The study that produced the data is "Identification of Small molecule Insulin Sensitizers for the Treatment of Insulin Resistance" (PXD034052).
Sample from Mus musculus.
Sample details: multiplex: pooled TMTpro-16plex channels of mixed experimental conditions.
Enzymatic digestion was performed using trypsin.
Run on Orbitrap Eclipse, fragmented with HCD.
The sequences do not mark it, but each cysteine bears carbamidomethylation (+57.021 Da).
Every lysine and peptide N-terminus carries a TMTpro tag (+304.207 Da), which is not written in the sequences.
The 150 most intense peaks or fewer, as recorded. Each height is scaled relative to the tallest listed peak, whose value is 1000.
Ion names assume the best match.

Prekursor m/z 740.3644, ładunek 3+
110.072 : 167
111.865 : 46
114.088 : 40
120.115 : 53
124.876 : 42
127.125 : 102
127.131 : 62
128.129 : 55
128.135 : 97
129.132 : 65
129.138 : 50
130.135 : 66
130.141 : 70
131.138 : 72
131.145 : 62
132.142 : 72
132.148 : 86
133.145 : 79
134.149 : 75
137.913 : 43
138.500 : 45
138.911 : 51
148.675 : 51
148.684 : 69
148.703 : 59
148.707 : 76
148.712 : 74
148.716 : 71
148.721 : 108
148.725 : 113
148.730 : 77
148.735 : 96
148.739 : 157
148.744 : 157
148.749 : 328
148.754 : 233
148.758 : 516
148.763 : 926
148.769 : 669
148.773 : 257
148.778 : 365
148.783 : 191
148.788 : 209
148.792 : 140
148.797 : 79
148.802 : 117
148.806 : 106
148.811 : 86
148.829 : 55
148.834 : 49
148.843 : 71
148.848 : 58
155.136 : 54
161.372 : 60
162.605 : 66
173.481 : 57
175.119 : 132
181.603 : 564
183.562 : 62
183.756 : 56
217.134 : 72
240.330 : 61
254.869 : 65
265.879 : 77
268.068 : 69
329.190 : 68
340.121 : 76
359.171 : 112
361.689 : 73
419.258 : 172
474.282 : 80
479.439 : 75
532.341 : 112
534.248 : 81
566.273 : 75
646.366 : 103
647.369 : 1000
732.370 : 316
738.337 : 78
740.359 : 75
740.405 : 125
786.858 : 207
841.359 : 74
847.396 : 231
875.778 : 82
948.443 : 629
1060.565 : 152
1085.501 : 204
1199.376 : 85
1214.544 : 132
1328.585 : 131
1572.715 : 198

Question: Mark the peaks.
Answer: [(175.12, "y1+"), (474.28, "y3+"), (732.37, "y5+"), (847.40, "y6+"), (948.44, "y7+"), (1085.50, "y8+"), (1214.54, "y9+"), (1328.59, "y10+"), (738.34, "y11++"), (1572.72, "y12+"), (786.86, "y12++"), (419.26, "b1+"), (532.34, "b2+"), (647.37, "b3+"), (534.25, "y8-H2O++"), (740.36, "parent+++"), (359.17, "int PFN"), (110.07, "imm H"), (127.13, "reporter"), (127.13, "reporter"), (128.13, "reporter"), (128.14, "reporter"), (129.13, "reporter"), (129.14, "reporter"), (130.14, "reporter"), (130.14, "reporter"), (131.14, "reporter"), (131.15, "reporter"), (132.14, "reporter"), (132.15, "reporter"), (133.15, "reporter"), (134.15, "reporter")]

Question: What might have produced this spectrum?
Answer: NLDPFNEHTDEELWR (99%)

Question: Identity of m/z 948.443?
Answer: Identity of m/z 948.443: y7+ - the last 7 residues (TDEELWR), charge 1+.

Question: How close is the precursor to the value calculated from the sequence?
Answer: By calculation the m/z is 740.3611, which means an error of +4.4 ppm.